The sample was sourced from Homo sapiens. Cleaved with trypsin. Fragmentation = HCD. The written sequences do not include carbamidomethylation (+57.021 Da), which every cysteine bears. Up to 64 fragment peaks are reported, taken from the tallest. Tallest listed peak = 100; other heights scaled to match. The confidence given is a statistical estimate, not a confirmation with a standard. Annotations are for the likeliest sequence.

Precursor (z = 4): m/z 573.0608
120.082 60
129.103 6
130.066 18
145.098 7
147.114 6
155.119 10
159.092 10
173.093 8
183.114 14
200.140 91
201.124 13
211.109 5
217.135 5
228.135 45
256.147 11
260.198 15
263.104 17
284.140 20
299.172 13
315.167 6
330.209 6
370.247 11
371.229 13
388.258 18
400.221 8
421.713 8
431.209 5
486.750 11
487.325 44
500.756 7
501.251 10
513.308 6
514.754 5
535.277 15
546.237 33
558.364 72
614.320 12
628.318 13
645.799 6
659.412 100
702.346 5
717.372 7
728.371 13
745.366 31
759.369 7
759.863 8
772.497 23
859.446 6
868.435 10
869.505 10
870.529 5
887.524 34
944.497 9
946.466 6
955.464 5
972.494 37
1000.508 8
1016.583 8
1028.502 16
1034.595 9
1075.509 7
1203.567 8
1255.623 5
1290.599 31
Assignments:
147.114	y1
260.198	y2
388.258	y3
487.325	y4
558.364	y5
659.412	y6
330.209	y6^2+
772.497	y7
887.524	y8
1034.595	y9
228.135	b2
315.167	b3
728.371	b6
972.494	b8
486.750	b8^2+
535.277	b9^2+
1255.623	b10
628.318	b10^2+
759.369	b12^2+
129.103	y1-H2O
370.247	y3-H2O
371.229	y3-NH3
1016.583	y9-H2O
211.109	b2-NH3
955.464	b8-NH3
200.140	a2
944.497	a8
145.098	int. TA-CO
173.093	int. TA
183.114	int. LS-H2O
201.124	int. LS
256.147	int. PW-CO
263.104	int. FD
284.140	int. PW
299.172	int. AVQ
400.221	int. TAVQ
431.209	int. FPW
546.237	int. PWFD
120.082	imm. F
159.092	imm. W
Likeliest peptide: NLSQERPFPWFDLTAVQLK (prob. 99%)
Mods: none; Monoisotopic mass: 2288.1954 Da; Cleavages seen: 14 of 18; From protein: NADP-dependent oxidoreductase domain-containing protein 1 (NOXRED1, Q6NXP6); Neutral mass: 2288.214 Da; Order taken from the database: N1-L2, Q4-R6, P7-F8